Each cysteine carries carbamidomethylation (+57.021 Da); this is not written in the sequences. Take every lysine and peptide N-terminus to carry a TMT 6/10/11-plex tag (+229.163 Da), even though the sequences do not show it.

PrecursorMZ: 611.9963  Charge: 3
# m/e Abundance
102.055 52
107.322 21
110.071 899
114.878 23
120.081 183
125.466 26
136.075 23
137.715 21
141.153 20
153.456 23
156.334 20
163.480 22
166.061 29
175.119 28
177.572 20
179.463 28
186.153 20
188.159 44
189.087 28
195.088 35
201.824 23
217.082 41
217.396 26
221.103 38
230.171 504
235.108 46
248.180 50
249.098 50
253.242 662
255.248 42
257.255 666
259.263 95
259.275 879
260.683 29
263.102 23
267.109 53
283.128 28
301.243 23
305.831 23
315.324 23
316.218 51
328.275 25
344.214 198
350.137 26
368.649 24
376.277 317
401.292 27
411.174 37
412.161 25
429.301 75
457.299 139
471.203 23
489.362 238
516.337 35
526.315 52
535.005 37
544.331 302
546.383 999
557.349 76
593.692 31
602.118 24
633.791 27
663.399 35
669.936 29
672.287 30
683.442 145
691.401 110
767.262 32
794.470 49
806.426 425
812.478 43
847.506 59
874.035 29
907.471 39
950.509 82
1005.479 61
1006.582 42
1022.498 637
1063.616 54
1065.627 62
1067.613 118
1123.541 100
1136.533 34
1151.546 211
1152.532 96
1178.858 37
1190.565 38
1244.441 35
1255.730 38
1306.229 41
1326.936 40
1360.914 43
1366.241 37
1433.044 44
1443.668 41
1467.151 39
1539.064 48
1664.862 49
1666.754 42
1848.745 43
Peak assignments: 102.055 is immonium E | 110.071 is immonium H | 120.081 is immonium F | 189.087 is int. DT-CO | 195.088 is int. HG | 217.082 is int. DT | 230.171 is whole tag | 235.108 is int. SF | 249.098 is int. EH-H2O | 263.102 is int. FD | 267.109 is int. EH | 316.218 is a1 | 344.214 is b1 | 350.137 is int. SFD | 376.277 is y1 | 429.301 is a2 | 457.299 is b2 | 489.362 is y2 | 516.337 is a3 | 526.315 is b3-H2O | 544.331 is b3 | 546.383 is y3 | 683.442 is y4 | 691.401 is b4 | 794.470 is y5-H2O | 806.426 is b5 | 812.478 is y5 | 907.471 is b6 | 1005.479 is b7-NH3 | 1022.498 is b7 | 1151.546 is b8
Match: NLSFDTDEHGLK [almost certain]
Formula: C75[13C]8H130N18[15N]2O26
Calculated monoisotopic mass: 1832.9674 Da
Precursor mass error: -0.2 ppm
Backbone bonds with an ion: 11 of 11
Organism: Mytilus galloprovincialis
Precursor neutral mass: 1832.967 Da

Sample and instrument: The biological material was derived from Mytilus galloprovincialis. Conditions of this sample: run type: fraction series; material: gills; mixed conditions: control, solvent control (acetone) and TDCPP 10 µg/L at 7 and 28 days; extract: high pH reversed-phase peptide fraction; fraction: fraction 6. Enzyme used for proteolysis: trypsin. What were the spectra measured on? LTQ Orbitrap Elite.